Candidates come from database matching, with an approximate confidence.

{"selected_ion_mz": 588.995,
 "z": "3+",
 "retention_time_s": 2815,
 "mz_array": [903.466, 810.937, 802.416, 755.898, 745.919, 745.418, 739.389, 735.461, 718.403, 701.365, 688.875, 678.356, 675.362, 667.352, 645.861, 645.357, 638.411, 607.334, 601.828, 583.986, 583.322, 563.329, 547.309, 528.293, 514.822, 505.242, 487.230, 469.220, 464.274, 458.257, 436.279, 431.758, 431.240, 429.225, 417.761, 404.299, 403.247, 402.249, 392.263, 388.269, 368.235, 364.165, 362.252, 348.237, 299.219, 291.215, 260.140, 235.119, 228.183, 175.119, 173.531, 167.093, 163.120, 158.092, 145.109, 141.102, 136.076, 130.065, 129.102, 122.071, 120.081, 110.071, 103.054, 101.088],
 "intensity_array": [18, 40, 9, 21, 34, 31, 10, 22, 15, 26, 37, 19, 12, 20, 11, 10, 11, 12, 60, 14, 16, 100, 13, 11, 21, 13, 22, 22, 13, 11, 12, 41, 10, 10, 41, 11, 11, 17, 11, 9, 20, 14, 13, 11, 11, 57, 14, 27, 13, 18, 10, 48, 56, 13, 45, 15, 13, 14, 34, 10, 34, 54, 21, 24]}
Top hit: (+144.10)-MLSNK(+144.10)PQDFQIR
Probability correct: 0.99
Close rivals: nothing close
Modifications: an iTRAQ 4-plex tag on the N-terminus and an iTRAQ 4-plex tag on K5
Molecular formula: C72[13C]6H129N21[15N]2O21S
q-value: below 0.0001
Protein: Myoferlin (MYOF, Q9NZM1)
Residues: 191-202
Protein's organism: Homo sapiens
Residues whose order the peaks leave open: N4-K5, P6-Q7
Identified fragments:
F immonium	120.081
cleaved tag	145.109
y1-NH3+	158.092
y1+	175.119
b5++	431.758
b3-H2O+	458.257
y4+	563.329
precursor-NH3+++	583.322
b8++	601.828
y9++	645.357
y9++ iso1	645.861
b9++	675.362
y5+	678.356
y10++	688.875
b10++	739.389
y11++	745.418
y11++ iso1	745.919
y7+	903.466

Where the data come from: Species: Homo sapiens. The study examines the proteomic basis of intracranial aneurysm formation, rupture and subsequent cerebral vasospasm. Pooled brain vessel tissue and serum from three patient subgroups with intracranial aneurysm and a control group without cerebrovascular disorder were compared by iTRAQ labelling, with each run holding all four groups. Experimental condition: material: brain vessel tissue; groups in itraq mix: control and three intracranial aneurysm subgroups (pooled). Digestion protease: trypsin. Mass spectrometer LTQ Orbitrap, fragmentation HCD.